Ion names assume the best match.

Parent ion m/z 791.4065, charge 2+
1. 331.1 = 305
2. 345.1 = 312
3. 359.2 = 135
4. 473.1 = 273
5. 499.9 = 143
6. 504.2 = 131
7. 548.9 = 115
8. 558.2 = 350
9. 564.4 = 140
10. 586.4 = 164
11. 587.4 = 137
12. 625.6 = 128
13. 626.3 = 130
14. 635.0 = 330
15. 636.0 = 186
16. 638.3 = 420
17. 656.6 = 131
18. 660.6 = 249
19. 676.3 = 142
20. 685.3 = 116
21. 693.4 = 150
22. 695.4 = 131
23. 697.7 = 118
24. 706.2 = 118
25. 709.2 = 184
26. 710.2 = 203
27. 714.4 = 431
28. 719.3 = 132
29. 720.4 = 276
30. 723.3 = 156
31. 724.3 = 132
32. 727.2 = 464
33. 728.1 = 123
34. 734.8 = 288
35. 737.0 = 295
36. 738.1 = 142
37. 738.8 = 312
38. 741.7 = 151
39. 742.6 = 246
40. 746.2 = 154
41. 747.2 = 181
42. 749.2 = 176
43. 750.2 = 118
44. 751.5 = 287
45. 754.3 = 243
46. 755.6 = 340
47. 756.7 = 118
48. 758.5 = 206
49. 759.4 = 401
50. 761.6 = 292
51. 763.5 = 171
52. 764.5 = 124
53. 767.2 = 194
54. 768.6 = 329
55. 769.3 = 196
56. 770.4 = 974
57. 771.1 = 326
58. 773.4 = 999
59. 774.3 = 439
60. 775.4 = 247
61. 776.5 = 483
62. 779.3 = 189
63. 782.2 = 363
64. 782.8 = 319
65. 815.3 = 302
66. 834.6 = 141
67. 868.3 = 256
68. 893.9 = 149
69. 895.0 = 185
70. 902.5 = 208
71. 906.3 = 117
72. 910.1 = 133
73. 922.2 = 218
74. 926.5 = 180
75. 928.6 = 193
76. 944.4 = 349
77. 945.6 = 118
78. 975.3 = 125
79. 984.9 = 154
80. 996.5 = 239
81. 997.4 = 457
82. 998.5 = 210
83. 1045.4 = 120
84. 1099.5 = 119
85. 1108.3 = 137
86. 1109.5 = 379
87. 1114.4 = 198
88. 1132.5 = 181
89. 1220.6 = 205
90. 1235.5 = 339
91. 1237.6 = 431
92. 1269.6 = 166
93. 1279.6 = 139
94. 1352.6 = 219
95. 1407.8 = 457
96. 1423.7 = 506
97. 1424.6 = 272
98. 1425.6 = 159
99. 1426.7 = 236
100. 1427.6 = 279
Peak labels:
- 638.3: y5
- 767.2: y6
- 868.3: y7
- 996.5: y8
- 1109.5: y9
- 1237.6: y10
- 345.1: b1
- 473.1: b2
- 586.4: b3
- 714.4: b4
- 815.3: b5
- 944.4: b6
- 1045.4: b7
- 1132.5: b8
- 1279.6: b9
- 1407.8: b10
- 926.5: b6-H2O
- 558.2: a3
- 782.2: p-H2O++
- 945.6: b6 isotope
Peptide candidates: {"[+229.1629]-DQIQTETSFQR": "very strong"}
Molecular formula: C64[13C]4H109N18[15N]O24
Theoretical neutral mass: 1580.7997 Da
Bond coverage: 10 of 10
Stretches of unproven order: none

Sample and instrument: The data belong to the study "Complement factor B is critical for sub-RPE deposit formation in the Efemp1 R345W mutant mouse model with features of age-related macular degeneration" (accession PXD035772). Organism(s): Mus musculus. Protease: trypsin. Measured on Orbitrap Fusion Lumos (CID). Low-resolution MS/MS; allow 0.5 m/z on fragment masses.